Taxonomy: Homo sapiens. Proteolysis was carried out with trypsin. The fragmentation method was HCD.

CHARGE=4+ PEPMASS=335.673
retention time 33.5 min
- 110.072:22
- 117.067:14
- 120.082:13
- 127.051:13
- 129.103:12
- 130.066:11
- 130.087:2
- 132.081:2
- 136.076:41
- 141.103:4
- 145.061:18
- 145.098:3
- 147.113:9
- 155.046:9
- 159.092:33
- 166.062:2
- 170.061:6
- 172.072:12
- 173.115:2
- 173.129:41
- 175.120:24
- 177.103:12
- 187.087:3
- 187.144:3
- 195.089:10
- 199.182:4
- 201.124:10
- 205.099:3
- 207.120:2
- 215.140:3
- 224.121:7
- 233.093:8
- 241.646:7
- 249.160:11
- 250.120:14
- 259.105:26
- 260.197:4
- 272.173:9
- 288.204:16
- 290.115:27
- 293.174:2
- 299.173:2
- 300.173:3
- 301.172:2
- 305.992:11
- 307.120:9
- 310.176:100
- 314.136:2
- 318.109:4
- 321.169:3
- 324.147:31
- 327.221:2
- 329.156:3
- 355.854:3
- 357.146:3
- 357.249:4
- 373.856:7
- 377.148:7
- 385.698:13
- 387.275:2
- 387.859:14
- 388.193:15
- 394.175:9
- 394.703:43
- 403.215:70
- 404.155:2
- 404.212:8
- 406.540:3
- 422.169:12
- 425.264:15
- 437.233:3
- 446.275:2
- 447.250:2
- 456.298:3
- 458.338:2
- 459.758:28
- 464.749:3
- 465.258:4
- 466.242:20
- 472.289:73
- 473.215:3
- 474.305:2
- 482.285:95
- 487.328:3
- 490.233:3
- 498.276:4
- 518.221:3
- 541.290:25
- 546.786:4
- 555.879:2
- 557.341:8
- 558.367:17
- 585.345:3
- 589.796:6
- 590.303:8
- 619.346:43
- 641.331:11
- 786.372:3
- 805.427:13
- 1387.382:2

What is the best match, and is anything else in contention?
SGNYLWHGHLR
Conf.: near certain

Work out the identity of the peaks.
110.072 = Imm-H, 117.067 = a2, 127.051 = b2-18, 136.076 = Imm-Y, 145.061 = b2, 159.092 = Imm-W, 172.072 = internal-GN, 175.120 = y1, 195.089 = internal-HG, 207.120 = y5^3, 241.646 = y4^2, 259.105 = b3, 288.204 = y2, 300.173 = internal-LW, 310.176 = y5^2, 324.147 = internal-WH, 394.175 = a4, 394.703 = y6-17^2, 403.215 = y6^2, 404.155 = b4-18, 422.169 = b4, 425.264 = y3, 437.233 = internal-LWH, 459.758 = y7^2, 465.258 = y4-17, 482.285 = y4, 541.290 = y8^2, 589.796 = y9-17^2, 590.303 = y9-17^2 M+1, 619.346 = y5, 805.427 = y6

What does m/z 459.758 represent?
The ion y7^2 gives the peak at m/z 459.758; it corresponds to the last 7 residues (LWHGHLR), charge 2+.

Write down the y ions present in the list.
y1, y2, y3, y4, y5, y6, y7 and y8.

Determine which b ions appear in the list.
b2, b3 and b4.